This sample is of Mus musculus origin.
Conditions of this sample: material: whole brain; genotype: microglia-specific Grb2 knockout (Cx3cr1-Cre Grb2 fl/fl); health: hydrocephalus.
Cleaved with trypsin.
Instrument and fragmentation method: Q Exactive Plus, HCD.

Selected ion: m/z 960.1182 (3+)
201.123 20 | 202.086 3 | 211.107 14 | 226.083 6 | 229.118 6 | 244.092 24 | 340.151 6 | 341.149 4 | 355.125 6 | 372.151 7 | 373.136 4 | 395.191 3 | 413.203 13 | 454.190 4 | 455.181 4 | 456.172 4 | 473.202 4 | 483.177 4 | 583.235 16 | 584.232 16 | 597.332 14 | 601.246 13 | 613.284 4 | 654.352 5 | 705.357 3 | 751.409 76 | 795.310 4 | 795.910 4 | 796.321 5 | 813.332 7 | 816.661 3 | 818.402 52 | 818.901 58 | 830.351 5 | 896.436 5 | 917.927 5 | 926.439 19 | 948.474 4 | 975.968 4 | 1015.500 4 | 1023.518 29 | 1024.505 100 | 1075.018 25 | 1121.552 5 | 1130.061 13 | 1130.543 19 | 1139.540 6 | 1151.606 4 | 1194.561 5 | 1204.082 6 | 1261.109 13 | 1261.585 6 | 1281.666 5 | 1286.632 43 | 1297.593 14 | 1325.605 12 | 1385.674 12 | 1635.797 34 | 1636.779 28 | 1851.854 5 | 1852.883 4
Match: EVENEQTPVSEPEEEKGSQPGPPVER as its M+1 isotope (moderate, 80%); else EVENEQ(deam)TPVSEPEEEKGSQPGPPVER (very weak, 10%)
The 1 Da shift has two readings: isotope or deamidation.
Protein match: Band 4.1-like protein 2 (Epb41l2, O70318); Location: 29-54; Organism: Mus musculus; Neutral mass: 2877.333 Da (M+1 peak)
Peak annotations under the best match: y19^2 (1024.505) | y7 (751.409) | y15^2 isotope (818.901) | y15^2 (818.402) | y15 (1635.797) | y10 (1023.518) | y20^2 (1075.018) | internal-EN (244.092) | a2 (201.123) | y17^2 (926.439) | y21-NH3^2 (1130.543) | b5-H2O (583.235) | b2-H2O (211.107) | y5 (597.332) | y21-H2O^2 (1130.061) | b5 (601.246) | internal-PVSE (413.203) | internal-NEQ (372.151) | b7-NH3 (813.332) | b2 (229.118) | internal-ENE-H2O (355.125) | internal-EN-H2O (226.083) | b3-H2O (340.151) | y22-H2O^2 (1194.561) | b7 (830.351) | y17 (1851.854) | y6 (654.352) | y17-NH3^2 (917.927) | y11 (1151.606) | y18^2 (975.968) | internal-NEQT (473.202) | y19-H2O^2 (1015.500) | internal-ENE (373.136) | b4-H2O (454.190) | y9-H2O (948.474) | b4-NH3 (455.181) | internal-PEEEK (613.284) | y13^2 (705.357)